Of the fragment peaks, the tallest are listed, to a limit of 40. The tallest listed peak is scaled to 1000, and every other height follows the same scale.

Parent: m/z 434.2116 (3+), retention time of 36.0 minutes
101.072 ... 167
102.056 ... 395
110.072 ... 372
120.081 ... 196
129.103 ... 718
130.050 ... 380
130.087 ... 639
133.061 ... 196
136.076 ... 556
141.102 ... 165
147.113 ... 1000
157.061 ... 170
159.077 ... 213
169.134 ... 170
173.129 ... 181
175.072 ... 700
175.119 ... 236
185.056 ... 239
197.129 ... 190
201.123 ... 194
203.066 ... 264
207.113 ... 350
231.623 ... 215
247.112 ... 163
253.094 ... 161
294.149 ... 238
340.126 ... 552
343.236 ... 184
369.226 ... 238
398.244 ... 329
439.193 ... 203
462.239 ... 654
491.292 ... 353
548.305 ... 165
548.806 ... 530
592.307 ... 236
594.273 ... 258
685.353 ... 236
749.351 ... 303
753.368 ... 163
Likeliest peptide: LSDHVGTEPAM[Oxidation]K
How sure: 99%
Cleavages seen: 6 of 11 | Precursor neutral mass: 1299.613 Da | Residues the ladder does not order: D3-V5, G6-E8, P9-A10
Identified fragments: 102.06 E immonium; 110.07 H immonium; 129.10 y1-H2O; 130.09 y1-NH3; 147.11 y1; 173.13 a2; 201.12 b2; 231.62 y4²⁺; 294.15 y2; 340.13 internal SDH; 398.24 y4-CH4SO; 439.19 internal SDHV; 462.24 y4; 594.27 y11²⁺; 685.35 y7-CH4SO; 749.35 y7

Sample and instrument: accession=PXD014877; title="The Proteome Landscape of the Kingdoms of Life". Sample details: organism: Gallus gallus; fraction: high-pH fraction 7. Peptides were generated by digestion with trypsin. The instrument in this experiment was Q Exactive; ions were fragmented by HCD.